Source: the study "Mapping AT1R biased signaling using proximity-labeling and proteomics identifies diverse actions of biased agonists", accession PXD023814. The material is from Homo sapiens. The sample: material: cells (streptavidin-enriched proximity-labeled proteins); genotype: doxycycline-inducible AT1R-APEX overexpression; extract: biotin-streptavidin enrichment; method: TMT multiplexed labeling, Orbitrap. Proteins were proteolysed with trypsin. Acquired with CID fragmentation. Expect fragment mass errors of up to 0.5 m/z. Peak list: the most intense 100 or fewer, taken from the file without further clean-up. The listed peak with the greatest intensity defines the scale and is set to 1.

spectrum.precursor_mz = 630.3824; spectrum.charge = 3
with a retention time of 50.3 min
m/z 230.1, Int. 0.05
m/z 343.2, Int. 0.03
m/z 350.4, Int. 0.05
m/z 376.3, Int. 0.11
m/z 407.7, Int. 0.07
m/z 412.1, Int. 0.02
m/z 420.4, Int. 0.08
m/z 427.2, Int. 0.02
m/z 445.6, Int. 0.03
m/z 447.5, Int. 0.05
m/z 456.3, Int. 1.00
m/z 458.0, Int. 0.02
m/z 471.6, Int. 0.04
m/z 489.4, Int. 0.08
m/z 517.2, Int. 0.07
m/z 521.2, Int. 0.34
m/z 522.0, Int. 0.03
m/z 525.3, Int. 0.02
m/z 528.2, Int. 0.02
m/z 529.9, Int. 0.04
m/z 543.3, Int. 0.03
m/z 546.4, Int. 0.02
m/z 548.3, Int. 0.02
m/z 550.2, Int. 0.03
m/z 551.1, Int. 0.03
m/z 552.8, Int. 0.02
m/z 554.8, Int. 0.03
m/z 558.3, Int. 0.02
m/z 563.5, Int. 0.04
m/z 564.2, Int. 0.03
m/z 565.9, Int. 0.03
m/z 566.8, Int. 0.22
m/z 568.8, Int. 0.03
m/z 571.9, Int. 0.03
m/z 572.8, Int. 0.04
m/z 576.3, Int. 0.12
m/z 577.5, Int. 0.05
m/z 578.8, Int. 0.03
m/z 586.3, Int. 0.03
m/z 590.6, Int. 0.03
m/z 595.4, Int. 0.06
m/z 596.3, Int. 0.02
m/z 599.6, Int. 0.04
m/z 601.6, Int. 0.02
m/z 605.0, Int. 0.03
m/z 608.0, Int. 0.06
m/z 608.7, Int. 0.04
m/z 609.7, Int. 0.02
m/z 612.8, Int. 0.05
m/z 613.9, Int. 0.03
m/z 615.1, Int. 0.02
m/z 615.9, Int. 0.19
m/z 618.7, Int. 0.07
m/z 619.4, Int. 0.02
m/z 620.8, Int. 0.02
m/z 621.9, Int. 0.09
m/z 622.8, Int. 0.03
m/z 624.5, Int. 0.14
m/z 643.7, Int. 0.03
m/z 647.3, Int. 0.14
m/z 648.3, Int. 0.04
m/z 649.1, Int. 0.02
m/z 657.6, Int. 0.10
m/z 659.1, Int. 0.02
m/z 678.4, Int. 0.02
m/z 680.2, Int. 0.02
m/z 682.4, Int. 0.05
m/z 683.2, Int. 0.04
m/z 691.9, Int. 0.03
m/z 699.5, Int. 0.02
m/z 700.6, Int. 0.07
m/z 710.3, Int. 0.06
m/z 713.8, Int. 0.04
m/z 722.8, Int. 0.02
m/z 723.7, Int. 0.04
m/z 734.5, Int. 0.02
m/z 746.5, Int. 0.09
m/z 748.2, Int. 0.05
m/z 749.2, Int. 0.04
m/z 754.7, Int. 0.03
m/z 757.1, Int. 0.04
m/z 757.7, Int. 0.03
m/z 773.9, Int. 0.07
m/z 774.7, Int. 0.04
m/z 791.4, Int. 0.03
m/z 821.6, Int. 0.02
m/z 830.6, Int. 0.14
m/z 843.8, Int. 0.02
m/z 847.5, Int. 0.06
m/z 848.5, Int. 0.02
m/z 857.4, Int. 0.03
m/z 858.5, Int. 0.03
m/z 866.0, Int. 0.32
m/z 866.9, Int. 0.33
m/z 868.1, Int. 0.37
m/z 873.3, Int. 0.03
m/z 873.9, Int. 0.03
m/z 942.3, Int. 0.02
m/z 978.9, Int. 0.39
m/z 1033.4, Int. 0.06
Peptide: (tmt)-LTVRPDMTVASLK(tmt) - secure
Share of listed intensity explained: 30% | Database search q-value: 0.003 | Measured neutral mass: 1888.125 Da | Stretches of unproven order: T2-V3, P5-D6
Fragment annotation:
  343.2 b1
  376.3 y1
  456.3 b6^2
  489.4 y2
  543.3 b3
  576.3 y3
  621.9 b9^2
  624.5 precursor-H2O^3
  647.3 y4
  657.6 b10^2
  699.5 b4
  746.5 y5
  773.9 y12^2
  847.5 y6
  848.5 y6+i